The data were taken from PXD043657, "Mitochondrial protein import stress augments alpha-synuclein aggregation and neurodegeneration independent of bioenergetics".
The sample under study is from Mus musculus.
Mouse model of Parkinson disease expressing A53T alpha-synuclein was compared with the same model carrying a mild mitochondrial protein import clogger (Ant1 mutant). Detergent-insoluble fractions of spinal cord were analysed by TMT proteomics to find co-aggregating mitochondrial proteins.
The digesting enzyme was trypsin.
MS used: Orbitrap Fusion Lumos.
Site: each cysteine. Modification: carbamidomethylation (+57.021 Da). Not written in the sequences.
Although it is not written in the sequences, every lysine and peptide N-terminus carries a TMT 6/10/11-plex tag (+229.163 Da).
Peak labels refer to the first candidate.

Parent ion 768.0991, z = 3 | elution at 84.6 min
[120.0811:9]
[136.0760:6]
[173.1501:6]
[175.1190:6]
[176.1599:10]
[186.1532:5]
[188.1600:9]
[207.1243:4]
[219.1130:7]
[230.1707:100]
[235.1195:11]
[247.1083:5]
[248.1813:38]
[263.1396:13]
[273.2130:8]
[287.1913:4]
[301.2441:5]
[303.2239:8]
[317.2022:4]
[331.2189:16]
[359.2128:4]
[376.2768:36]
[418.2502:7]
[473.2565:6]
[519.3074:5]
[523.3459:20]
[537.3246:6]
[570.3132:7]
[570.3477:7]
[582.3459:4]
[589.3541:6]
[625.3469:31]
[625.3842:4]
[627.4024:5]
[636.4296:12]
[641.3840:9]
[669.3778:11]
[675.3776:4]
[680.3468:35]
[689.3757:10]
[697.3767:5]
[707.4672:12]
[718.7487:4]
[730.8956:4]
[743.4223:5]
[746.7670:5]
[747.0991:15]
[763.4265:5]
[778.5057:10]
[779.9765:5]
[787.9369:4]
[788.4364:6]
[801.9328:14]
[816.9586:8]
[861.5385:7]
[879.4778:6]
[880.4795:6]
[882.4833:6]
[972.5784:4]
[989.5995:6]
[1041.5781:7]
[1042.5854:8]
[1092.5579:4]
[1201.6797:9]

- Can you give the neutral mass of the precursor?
  Subtract 1.00728 from the m/z and multiply the result by 3: 2301.275 Da.

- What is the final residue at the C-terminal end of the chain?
  Lysine, i.e. K.

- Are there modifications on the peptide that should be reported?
  Yes. To be listed: oxidation on M9.

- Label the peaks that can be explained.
  376.2768	y1 +K
523.3459	y2 +F
636.4296	y3 +L
707.4672	y4 +A
778.5057	y5 +A
331.2189	b1 +T
418.2502	b2 +S
680.3468	b4 +FD
519.3074	b5++ +K
625.3469	b7++ +PD
689.3757	b8++ +Q
861.5385	y6-CH4SO
989.5995	y7-CH4SO
1201.6797	y9-CH4SO
303.2239	a1
537.3246	a3
746.7670	prec-CH4SO+++
570.3477	int. DKP
120.0811	immonium F
230.1707	intact tag

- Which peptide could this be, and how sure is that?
  TSFDKPDQM[+15.9949]AALFK
Confidence in the match: 99%

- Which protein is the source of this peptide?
  Nck-associated protein 1 (Nckap1, P28660), residues 882 to 895.

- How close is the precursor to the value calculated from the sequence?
  Error in ppm: +4.7 (calculated m/z 768.0955).

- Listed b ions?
  b1, b2, b4, b5, b7 and b8.

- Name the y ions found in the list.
  y1, y2, y3, y4 and y5.